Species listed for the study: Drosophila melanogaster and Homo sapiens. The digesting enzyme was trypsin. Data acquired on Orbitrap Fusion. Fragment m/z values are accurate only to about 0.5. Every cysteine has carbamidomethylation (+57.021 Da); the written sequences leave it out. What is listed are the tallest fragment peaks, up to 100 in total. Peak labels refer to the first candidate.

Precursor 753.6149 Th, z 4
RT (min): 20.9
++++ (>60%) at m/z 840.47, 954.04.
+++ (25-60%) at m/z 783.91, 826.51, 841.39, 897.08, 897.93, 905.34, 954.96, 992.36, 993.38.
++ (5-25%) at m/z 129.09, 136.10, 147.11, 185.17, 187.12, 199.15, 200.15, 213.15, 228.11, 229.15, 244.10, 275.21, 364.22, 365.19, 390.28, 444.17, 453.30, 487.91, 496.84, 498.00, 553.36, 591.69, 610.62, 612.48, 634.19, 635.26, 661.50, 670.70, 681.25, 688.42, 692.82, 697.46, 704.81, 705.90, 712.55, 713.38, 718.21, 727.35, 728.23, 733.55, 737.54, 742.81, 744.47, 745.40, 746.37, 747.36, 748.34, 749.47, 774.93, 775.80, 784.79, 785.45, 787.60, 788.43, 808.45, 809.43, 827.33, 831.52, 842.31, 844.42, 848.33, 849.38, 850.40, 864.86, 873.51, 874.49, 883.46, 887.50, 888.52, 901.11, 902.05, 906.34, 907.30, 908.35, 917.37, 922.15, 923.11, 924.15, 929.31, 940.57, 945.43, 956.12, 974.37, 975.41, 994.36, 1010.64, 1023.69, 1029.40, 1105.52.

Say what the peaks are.
147.11  y1 +K
275.21  y2 +K
390.28  y3 +D
634.19  y5 +DE
747.36  y6 +I
848.33  y7 +T
905.34  y8 +G
453.30  y8 2+
992.36  y9 +S
496.84  y9 2+
1105.52  y10 +I
553.36  y10 2+
364.22  b3 +ILH
1029.40  b8
704.81  b11 2+ +LHE
783.91  b13 2+ +TG
840.47  b14 2+ +L
897.08  b15 2+ +I
954.04  b16 2+ +N
1010.64  b17 2+ +I
129.09  y1-H2O
974.37  y9-H2O
774.93  b13-H2O 2+
199.15  a2
748.34  y6 isotope
906.34  y8 isotope
975.41  y9-H2O isotope
993.38  y9 isotope

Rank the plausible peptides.
#1 ILHCENM(+15.99)DLHETGLINISGTIDEDKK (prob. 0.99)

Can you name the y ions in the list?
y1, y2, y3, y5, y6, y7, y8, y9 and y10.

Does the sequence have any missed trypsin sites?
Yes, 1: after K25.

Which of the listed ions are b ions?
b3, b8, b11, b13, b14, b15, b16 and b17.